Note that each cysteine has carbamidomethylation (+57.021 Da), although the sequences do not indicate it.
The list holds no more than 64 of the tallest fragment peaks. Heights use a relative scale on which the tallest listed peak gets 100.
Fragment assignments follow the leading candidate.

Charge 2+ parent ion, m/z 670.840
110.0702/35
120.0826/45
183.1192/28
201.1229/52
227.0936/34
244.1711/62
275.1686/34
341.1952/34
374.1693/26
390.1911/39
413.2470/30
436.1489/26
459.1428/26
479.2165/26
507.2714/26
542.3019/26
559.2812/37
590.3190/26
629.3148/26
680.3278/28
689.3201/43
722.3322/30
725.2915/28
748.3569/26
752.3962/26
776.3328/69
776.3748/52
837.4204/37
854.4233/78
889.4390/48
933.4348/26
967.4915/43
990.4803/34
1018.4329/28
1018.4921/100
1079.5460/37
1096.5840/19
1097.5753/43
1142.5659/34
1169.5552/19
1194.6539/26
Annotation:
275.1686 → y2 +QK
390.1911 → y3 +D
590.3190 → y5 +SL
854.4233 → y7 +TY
967.4915 → y8 +I
374.1693 → b3 +FPE
1079.5460 → y9-NH3
120.0826 → immonium F
Sequences that fit:
* FPEITYSLDQK - 0.99
Modifications: none | Theoretical neutral mass: 1339.6660 Da | Intensity explained: 22% | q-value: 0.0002

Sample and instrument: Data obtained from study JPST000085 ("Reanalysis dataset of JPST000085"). The specimen is from Homo sapiens. Protease for the digest: trypsin. MS used: TripleTOF 5600.